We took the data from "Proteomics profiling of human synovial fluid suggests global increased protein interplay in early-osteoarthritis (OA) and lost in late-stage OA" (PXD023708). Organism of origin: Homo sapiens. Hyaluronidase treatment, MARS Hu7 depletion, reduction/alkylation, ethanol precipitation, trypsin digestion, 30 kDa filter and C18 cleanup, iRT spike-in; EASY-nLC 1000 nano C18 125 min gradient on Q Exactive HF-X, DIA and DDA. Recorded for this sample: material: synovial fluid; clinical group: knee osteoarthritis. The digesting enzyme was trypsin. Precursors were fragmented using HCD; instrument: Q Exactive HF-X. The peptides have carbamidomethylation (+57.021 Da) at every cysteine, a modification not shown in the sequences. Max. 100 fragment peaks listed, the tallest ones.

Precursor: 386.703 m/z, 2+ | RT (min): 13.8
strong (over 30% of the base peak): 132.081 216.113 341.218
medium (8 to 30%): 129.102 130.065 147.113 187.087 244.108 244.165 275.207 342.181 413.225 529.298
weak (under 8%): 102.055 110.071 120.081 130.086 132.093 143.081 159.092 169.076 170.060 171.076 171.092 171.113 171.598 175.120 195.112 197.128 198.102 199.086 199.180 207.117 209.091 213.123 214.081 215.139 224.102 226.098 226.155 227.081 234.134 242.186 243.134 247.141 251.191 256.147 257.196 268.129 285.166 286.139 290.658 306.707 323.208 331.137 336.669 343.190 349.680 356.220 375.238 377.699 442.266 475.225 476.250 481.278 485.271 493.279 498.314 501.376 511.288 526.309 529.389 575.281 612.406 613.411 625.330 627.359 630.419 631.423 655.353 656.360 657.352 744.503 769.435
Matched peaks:
- 147.113: y1
- 244.165: y2
- 341.218: y3
- 442.266: y4
- 529.298: y5
- 244.108: b2
- 331.137: b3
- 129.102: y1-H2O
- 130.086: y1-NH3
- 226.155: y2-H2O
- 323.208: y3-H2O
- 213.123: y4-NH3^2
- 511.288: y5-H2O
- 256.147: y5-H2O^2
- 349.680: y6-NH3^2
- 226.098: b2-H2O
- 216.113: a2
- 377.699: prec-H2O^2
- 195.112: PP internal
- 268.129: STP-H2O internal
- 286.139: STP internal
- 159.092: imm W
Best match: GWSTPPK [99%]
Molecular formula: C36H53N9O10
Share of listed intensity explained: 53%
Bonds covered: 5 of 6
Measured neutral mass: 771.391 Da
Residues the ladder does not order: G1-W2
Likely also present: RQGALELIKK, charge 3, m/z 385.91; its peaks: y2 275.207, b2 285.166, b4 413.225, y4 501.376, b5 526.309, y5 630.419, b6 655.353